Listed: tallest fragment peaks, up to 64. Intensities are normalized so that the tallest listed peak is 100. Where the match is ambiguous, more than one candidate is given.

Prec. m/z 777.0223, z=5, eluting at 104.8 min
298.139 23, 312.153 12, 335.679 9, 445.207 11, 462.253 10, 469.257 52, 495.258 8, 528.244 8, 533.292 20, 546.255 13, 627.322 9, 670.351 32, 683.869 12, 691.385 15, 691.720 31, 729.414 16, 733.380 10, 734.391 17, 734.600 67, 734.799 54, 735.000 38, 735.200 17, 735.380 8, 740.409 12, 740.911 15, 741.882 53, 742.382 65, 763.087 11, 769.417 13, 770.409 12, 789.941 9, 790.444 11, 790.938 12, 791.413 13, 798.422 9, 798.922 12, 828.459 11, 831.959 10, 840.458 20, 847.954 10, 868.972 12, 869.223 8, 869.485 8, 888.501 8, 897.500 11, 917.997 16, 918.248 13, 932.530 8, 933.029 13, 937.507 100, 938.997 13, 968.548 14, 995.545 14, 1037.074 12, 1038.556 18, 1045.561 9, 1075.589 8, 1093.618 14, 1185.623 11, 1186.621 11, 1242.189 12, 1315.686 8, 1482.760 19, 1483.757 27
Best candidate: VDPVNFKLLSH[Carbamidomethyl]C[Carbamidomethyl]LLVTLAAHLPAEFTPAVHASLDK
Probability correct: 0.10
Lower-ranked matches: VDPVNFKLLSHC[Carbamidomethyl]LLVTLAAH[Carbamidomethyl]LPAEFTPAVHASLDK, 0.10; VDPVNFK[Carbamidomethyl]LLSHC[Carbamidomethyl]LLVTLAAHLPAEFTPAVHASLDK, 0.10
Marked peaks for the first candidate: {"int(PAE)": 298.139, "b3": 312.153, "y6^2": 335.679, "int(PAEF)": 445.207, "y4": 462.253, "y9^2": 469.257, "y5": 533.292, "int(PAEFT)": 546.255, "y6": 670.351, "y14^2": 741.882, "y14^2 13C": 742.382, "y7": 769.417, "y15^2": 798.422, "y15^2 13C": 798.922, "y8": 840.458, "y9": 937.507, "b16-17^2": 938.997, "b17-17^2": 995.545, "y10": 1038.556, "y11": 1185.623, "y11 13C": 1186.621, "y14": 1482.760, "y14 13C": 1483.757}

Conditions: The sample was taken from Homo sapiens. Wound fluid proteins separated by gel; gel regions excised, reduced, alkylated, in-gel trypsin digested; retention time peptide standards spiked; nano-LC with trap column, 90 min gradient; Q Exactive HF data-dependent acquisition, label-free. Conditions of this sample: material: wound fluid; clinical group: fingertip amputation wound; treatment: silicone finger cap. Protease used: trypsin. MS instrument: Q Exactive HF.